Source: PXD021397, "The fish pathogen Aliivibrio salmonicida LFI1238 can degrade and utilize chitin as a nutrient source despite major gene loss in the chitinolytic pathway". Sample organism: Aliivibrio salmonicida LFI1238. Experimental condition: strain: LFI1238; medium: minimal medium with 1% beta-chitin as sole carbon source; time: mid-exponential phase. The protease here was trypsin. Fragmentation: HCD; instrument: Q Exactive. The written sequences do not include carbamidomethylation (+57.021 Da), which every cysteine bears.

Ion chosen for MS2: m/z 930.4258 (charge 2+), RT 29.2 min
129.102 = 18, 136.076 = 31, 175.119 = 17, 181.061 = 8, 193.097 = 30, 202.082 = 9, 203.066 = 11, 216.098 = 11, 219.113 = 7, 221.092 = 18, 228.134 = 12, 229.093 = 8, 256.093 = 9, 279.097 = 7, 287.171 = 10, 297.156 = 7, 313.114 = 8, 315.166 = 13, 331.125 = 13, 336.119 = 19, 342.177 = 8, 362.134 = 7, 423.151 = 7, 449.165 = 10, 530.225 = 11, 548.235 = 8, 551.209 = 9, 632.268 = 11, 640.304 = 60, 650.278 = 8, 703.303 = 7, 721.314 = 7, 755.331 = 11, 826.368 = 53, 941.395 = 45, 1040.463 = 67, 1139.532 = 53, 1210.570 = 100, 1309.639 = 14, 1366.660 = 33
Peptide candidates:
1) GYDSAGVAVVDADSNYTR 0.99
Molecular formula: C78H118N22O31
Error: +2.0 ppm
From protein: Glutamine--fructose-6-phosphate aminotransferase [isomerizing] (glmS, B6EN88)
Protein's organism: Aliivibrio salmonicida
Neutral mass: 1858.837 Da
Order not shown by the fragments: G1-Y2, S14-T17
Ion assignments:
mz,ion
175.119,y1
640.304,y5
755.331,y6
826.368,y7
941.395,y8
1040.463,y9
1139.532,y10
1210.570,y11
1309.639,y12
1366.660,y13
221.092,b2
336.119,b3
423.151,b4
551.209,b6
650.278,b7
721.314,b8
632.268,b7-H2O
703.303,b8-H2O
193.097,a2
202.082,int. SN
203.066,int. DS
216.098,int. SAG
228.134,int. AGV
279.097,int. YD
315.166,int. SAGV
331.125,int. DSAG
136.076,immonium Y